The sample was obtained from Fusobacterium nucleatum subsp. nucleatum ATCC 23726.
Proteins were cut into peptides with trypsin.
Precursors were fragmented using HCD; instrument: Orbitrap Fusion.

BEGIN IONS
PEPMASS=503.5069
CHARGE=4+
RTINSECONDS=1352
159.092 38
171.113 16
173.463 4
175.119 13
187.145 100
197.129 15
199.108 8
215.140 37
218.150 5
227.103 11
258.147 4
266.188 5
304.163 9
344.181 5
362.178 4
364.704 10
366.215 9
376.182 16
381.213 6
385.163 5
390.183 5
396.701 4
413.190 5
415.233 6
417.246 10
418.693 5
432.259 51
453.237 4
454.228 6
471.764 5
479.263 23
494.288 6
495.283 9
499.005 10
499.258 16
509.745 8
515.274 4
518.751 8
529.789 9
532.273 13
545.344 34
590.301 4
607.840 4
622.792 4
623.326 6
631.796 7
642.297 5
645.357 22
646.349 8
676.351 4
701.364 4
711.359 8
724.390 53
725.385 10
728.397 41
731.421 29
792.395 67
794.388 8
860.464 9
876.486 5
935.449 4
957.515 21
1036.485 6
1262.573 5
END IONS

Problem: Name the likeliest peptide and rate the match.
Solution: ELC(cam)KEHGVTPEWIKER [confident, 99%]

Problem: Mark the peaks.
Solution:
159.092: imm. W
171.113: TP-CO internal
175.119: y1+
199.108: TP internal
215.140: a2+
227.103: PE internal
258.147: KE internal
304.163: y2+
366.215: y5++
390.183: b6-H2O++
415.233: y3-NH3+
418.693: b7-H2O++
432.259: y3+
479.263: y7++
499.005: prec-H2O++++
499.258: prec-NH3++++
518.751: b9-H2O++
529.789: y8++
545.344: y4+
590.301: y14+++
607.840: y10++
631.796: b11-H2O++
642.297: b5-H2O+
731.421: y5+
860.464: y6+
935.449: b8-H2O+
957.515: y7+
1036.485: b9-H2O+
1262.573: b11-H2O+

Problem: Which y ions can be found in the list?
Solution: y1, y2, y3, y4, y5, y6, y7, y8, y10 and y14.